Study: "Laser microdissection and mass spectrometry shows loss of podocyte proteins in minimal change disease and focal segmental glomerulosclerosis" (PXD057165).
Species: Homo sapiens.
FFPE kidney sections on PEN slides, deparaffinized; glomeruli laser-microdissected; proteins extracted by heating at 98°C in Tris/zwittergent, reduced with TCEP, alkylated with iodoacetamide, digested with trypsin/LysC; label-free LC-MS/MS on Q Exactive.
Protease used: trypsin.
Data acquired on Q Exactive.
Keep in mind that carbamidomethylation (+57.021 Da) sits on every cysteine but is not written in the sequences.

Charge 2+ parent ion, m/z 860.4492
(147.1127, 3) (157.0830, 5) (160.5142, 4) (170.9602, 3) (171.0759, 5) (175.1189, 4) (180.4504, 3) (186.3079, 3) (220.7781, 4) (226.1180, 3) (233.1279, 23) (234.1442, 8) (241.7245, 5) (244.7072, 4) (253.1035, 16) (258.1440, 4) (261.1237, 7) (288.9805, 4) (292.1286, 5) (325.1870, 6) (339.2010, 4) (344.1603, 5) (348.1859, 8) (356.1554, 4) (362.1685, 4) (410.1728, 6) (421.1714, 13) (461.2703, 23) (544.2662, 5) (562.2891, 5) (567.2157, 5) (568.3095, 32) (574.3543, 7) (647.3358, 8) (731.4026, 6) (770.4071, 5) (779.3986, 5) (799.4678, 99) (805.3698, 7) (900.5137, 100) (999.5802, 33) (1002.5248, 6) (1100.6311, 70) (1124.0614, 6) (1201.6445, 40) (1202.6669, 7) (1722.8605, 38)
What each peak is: y1 (147.11), y2 (234.14), y3 (348.19), y4 (461.27), y5 (574.35), y7 (799.47), y8 (900.51), y9 (999.58), y10 (1100.63), y13^2+ (731.40), b4 (356.16), int(PQ) (226.12), int(PY-28) (233.13), int(PY) (261.12), int(PQI) (339.20), int(PYT-18) (344.16), int(PYT) (362.17), int(PYTTV) (562.29)
Ranked matches:
#1 GSNPYTTVTPQIINSK (0.99)
Mods: none | Molecular formula: C75H122N20O26 | Calculated monoisotopic mass: 1718.8839 Da | Explained intensity: 62% | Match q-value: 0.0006 | Species: Homo sapiens | Cleavage: one end was not made by the enzyme | Stretches of unproven order: G1-N3, Y5-T6, P10-Q11